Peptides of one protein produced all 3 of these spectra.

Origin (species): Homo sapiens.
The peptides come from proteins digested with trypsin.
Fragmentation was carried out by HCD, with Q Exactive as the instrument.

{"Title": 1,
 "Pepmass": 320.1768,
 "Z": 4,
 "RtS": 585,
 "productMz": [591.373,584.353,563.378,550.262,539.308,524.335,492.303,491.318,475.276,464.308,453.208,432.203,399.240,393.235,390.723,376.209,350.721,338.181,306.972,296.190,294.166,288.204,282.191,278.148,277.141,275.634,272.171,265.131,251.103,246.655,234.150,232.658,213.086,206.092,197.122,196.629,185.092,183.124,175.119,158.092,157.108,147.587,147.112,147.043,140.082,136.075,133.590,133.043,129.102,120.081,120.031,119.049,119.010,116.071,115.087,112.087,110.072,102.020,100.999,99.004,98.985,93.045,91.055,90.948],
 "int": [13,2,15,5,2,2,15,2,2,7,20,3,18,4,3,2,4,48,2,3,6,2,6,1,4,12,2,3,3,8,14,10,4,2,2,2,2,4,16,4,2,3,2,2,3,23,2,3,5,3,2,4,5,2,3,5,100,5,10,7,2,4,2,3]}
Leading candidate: HRVVVHPDYR
Match probability: 99%
Matched peaks: 175.119 -> y1 +R, 338.181 -> y2 +Y, 453.208 -> y3 +D, 550.262 -> y4 +P, 275.634 -> y4++, 294.166 -> b2 +HR, 147.587 -> b2++, 393.235 -> b3 +V, 197.122 -> b3++, 492.303 -> b4 +V, 246.655 -> b4++, 591.373 -> b5 +V, 296.190 -> b5++, 157.108 -> y1-H2O, 158.092 -> y1-NH3, 277.141 -> b2-NH3, 376.209 -> b3-NH3, 475.276 -> b4-NH3, 464.308 -> a4, 563.378 -> a5, 185.092 -> internal-PD-CO, 213.086 -> internal-PD, 110.072 -> H immonium, 112.087 -> R-NH3 immonium, 136.075 -> Y immonium

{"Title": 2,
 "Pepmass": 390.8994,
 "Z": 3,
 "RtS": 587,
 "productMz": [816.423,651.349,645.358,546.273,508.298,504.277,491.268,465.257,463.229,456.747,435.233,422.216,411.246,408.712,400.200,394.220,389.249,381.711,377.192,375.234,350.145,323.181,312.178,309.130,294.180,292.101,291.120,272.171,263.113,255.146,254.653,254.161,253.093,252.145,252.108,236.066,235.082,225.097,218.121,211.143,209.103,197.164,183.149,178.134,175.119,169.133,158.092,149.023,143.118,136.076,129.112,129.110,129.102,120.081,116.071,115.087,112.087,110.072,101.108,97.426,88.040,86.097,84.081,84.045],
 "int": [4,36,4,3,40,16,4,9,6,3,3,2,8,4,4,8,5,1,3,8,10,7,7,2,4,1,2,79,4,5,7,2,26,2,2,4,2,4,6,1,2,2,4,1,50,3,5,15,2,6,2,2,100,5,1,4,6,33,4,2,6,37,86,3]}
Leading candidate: LKLGNHPVHR
Match probability: 98%
Matched peaks: 175.119 -> y1 +R, 312.178 -> y2 +H, 411.246 -> y3 +V, 508.298 -> y4 +P, 254.653 -> y4++, 645.358 -> y5 +H, 323.181 -> y5++, 816.423 -> y7 +GN, 408.712 -> y7++, 465.257 -> y8++ +L, 158.092 -> y1-NH3, 394.220 -> y3-NH3, 491.268 -> y4-NH3, 400.200 -> y7-NH3++, 456.747 -> y8-NH3++, 169.133 -> b3-H2O++, 309.130 -> internal-GNH, 422.216 -> internal-LGNH, 84.081 -> K-NH3 immonium, 86.097 -> L/I immonium, 101.108 -> K immonium, 110.072 -> H immonium, 112.087 -> R-NH3 immonium, 129.112 -> R immonium

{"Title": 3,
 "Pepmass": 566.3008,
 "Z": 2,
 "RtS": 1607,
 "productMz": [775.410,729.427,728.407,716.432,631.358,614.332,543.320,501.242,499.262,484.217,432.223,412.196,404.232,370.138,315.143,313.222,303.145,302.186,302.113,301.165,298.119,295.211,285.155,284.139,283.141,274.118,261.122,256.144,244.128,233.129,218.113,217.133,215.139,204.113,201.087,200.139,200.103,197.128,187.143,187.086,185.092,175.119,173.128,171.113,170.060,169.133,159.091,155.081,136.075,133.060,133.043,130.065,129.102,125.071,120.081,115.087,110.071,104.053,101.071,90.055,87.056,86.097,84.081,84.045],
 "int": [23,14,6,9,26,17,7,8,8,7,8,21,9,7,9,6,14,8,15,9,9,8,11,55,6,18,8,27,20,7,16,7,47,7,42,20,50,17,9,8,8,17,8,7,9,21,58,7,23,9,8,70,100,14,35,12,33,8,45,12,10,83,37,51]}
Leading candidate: AKLGNFPWQA
Match probability: 99%
Matched peaks: 90.055 -> y1 +A, 218.113 -> y2 +Q, 501.242 -> y4 +PW, 200.139 -> b2 +AK, 313.222 -> b3 +L, 631.358 -> b6 +GNF, 728.407 -> b7 +P, 200.103 -> y2-H2O, 201.087 -> y2-NH3, 484.217 -> y4-NH3, 295.211 -> b3-H2O, 614.332 -> b6-NH3, 285.155 -> internal-LGN, 412.196 -> internal-PWQ, 432.223 -> internal-LGNF, 84.045 -> Q-NH3 immonium, 84.081 -> K-NH3 immonium, 86.097 -> L/I immonium, 87.056 -> N immonium, 101.071 -> Q immonium, 120.081 -> F immonium, 159.091 -> W immonium

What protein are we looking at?
Complement C1r subcomponent-like protein (C1RL, Q9NZP8).

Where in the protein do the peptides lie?
AKLGNFPWQA (251-260), LKLGNHPVHR (312-321), HRVVVHPDYR (320-329).

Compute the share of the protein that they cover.
The covered part amounts to 28 of 487 residues (6%).